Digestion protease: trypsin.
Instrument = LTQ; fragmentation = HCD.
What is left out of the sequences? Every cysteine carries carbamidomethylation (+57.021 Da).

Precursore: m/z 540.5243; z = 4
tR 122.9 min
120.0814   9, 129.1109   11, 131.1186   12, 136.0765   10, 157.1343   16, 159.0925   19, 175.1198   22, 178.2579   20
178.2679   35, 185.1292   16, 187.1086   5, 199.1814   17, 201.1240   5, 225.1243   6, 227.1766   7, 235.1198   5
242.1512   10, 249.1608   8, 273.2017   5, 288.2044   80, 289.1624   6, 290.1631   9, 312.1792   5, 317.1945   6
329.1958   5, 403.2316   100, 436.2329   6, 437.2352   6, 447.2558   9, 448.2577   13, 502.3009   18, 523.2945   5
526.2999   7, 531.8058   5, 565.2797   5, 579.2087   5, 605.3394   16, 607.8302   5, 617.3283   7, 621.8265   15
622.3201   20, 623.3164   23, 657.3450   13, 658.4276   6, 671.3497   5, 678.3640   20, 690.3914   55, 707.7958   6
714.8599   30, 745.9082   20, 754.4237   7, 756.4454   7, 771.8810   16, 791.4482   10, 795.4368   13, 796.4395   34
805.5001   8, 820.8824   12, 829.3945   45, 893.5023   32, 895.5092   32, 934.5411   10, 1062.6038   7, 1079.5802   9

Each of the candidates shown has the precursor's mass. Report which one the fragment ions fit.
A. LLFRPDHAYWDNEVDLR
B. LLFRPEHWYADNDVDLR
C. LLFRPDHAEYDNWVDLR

The answer is B. Matched ions (b and y): 6 for A, 15 for B and 8 for C.

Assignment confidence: almost certain
Peak annotations: 120.0814: Imm-F; 136.0765: Imm-Y; 159.0925: Imm-W; 175.1198: y1; 199.1814: a2; 227.1766: b2; 288.2044: y2; 403.2316: y3; 447.2558: b7++; 502.3009: y4; 617.3283: y5; 621.8265: b9++; 657.3450: b10++; 714.8599: b11++; 756.4454: b6; 771.8810: b12++; 820.8824: b13-NH3++; 829.3945: b13++; 893.5023: b7; 1079.5802: b8